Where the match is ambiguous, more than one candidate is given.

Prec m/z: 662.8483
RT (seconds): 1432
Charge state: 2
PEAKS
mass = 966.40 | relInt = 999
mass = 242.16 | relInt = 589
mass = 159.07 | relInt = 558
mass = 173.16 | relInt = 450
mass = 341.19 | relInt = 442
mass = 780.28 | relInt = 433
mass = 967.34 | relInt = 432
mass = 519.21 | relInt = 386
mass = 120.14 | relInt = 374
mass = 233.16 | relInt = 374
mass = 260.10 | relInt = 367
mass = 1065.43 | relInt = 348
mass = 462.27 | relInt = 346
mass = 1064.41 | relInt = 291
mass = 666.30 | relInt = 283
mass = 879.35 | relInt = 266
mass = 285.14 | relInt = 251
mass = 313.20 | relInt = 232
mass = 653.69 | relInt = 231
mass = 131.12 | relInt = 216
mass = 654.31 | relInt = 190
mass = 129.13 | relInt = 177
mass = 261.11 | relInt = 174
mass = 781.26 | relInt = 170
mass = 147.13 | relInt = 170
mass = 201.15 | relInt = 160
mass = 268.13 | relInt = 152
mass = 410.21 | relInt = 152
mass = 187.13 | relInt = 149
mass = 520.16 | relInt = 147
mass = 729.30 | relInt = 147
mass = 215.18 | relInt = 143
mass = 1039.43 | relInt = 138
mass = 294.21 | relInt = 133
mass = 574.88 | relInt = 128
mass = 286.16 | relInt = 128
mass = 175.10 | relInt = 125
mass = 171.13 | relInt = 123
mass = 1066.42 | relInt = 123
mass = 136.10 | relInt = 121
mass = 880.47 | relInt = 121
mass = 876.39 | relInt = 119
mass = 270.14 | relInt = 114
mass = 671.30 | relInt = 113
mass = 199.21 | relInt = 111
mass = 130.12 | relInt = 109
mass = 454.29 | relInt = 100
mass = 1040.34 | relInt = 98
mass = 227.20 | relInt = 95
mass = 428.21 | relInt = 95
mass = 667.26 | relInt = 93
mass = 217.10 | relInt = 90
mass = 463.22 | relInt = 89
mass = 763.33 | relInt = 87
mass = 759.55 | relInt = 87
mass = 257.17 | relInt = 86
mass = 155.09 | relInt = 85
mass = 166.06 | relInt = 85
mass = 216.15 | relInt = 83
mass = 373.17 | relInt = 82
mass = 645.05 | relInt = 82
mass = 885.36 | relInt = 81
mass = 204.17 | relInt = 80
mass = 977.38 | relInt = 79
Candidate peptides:
  SATVSVNFGPAFK (99%)
Modifications: none | Formula: C61H93N15O18 | Theoretical neutral mass: 1323.6823 Da | Bond coverage: 10 of 12 | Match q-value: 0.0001 | Source protein: Set1/Ash2 histone methyltransferase complex subunit ASH2 (ash2, Q94545) | Residues: 498-510 | Observed mass: 1323.682 Da
Peak labels: 120.14 is Imm-F, 129.13 is y1-H2O, 131.12 is a2, 147.13 is y1, 159.07 is b2, 242.16 is b3-H2O, 260.10 is b3, 294.21 is y2, 341.19 is b4-H2O, 428.21 is b5-H2O, 462.27 is y4, 463.22 is y4 M+1, 519.21 is y5, 520.16 is y5 M+1, 653.69 is precursor-H2O++, 666.30 is y6, 667.26 is y6 M+1, 763.33 is y7-NH3, 780.28 is y7, 781.26 is y7 M+1, 879.35 is y8, 880.47 is y8 M+1, 966.40 is y9, 967.34 is y9 M+1, 1065.43 is y10, 1066.42 is y10 M+1

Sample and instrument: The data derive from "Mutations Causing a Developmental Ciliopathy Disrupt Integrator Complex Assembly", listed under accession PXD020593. Species in the dataset: Drosophila melanogaster and Homo sapiens. Experimental condition: strain: S2. The peptides result from digestion with trypsin. Measured on Orbitrap Fusion. Fragment masses are of low resolution, good to about 0.5 m/z.